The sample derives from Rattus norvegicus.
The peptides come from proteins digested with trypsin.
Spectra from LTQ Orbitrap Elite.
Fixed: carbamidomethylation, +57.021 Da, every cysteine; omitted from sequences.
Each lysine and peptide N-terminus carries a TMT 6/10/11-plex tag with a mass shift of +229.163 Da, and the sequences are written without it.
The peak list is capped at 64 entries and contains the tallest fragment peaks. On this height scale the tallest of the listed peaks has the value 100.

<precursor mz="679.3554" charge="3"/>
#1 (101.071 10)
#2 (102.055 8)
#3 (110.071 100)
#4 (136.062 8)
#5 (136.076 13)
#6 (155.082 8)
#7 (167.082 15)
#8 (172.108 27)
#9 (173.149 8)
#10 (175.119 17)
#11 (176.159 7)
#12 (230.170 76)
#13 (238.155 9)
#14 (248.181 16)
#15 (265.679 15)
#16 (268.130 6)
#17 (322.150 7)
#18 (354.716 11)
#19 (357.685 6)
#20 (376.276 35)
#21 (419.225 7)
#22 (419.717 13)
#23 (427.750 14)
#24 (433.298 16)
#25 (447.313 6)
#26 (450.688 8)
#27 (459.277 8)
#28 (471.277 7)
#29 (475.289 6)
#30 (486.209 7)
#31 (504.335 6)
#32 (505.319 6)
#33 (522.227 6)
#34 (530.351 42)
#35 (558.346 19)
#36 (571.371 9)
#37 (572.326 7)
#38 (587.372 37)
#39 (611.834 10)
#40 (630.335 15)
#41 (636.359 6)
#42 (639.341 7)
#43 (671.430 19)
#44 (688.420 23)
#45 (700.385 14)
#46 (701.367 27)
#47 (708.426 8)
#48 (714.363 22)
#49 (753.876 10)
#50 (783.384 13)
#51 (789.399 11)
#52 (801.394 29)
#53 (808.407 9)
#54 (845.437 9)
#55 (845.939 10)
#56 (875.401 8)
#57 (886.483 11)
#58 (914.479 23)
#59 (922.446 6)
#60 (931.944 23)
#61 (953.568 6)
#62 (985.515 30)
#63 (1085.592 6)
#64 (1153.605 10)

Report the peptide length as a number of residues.
Number of residues: 16.

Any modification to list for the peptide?
Yes. What should be reported: phosphorylation on S10.

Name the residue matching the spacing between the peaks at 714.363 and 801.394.
The spacing of 87.031 matches serine (S), whose residue mass is 87.032.

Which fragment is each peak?
* 376.28 = y1
* 433.30 = y2
* 530.35 = y3
* 265.68 = y3^2
* 587.37 = y4
* 688.42 = y5
* 471.28 = b3
* 714.36 = b5
* 801.39 = b6
* 914.48 = b7
* 985.52 = b8
* 427.75 = y7-98^2
* 953.57 = y8-98
* 1153.61 = b10-98
* 886.48 = a7
* 101.07 = Imm-Q
* 230.17 = intact tag

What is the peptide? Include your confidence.
GPSQDSLAVS(ph)PTGPGK
Probability correct: 99%
Close rivals: nothing close

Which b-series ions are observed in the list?
b3, b5, b6, b7 and b8.